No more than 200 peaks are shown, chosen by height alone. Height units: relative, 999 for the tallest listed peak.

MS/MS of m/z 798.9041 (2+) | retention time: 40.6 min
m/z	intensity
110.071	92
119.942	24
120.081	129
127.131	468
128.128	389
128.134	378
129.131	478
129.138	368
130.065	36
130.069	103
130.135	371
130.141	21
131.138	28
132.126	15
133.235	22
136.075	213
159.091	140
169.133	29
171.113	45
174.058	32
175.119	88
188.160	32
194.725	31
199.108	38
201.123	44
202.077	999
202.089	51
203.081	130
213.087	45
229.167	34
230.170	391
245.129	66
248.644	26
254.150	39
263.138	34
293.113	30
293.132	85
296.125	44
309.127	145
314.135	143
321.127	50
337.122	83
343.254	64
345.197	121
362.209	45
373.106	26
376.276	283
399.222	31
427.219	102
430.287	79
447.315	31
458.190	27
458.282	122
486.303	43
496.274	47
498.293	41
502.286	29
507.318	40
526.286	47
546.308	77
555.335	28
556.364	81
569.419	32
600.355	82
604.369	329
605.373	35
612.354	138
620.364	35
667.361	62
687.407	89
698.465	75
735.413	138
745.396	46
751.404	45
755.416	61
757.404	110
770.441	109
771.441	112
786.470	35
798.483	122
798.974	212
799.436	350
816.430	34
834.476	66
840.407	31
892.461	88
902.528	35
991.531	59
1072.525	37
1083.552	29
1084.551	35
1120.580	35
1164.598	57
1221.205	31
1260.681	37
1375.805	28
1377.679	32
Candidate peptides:
* (+42.01)-MYPTDLVMPMK(+229.16) [almost certain, 99%]
Modified residues: acetylation on the N-terminus and a TMT 6/10/11-plex tag on K11
Calculated mass: 1595.7964 Da
Error: -1.7 ppm
Matched intensity: 45%
Bonds covered: 7 of 10
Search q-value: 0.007
Residues whose order the peaks leave open: P3-L6
Fragment matches: 127.13 is reporter ion, 128.13 is reporter ion, 128.13 is reporter ion, 129.13 is reporter ion, 129.14 is reporter ion, 130.14 is reporter ion, 130.14 is reporter ion, 131.14 is reporter ion, 136.08 is imm Y, 174.06 is b1, 230.17 is tag ion, 296.13 is internal-PTD-H2O, 309.13 is a2, 314.14 is internal-PTD, 337.12 is b2, 376.28 is y1, 427.22 is internal-PTDL, 507.32 is y2, 526.29 is internal-PTDLV, 604.37 is y3, 605.37 is y3+i, 735.41 is y4, 834.48 is y5, 1260.68 is y9

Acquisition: The origin of the sample is Chryseobacterium sp. P567. Enzyme used for proteolysis: trypsin. Instrument used: Orbitrap Exploris 480. Fragmentation used: HCD.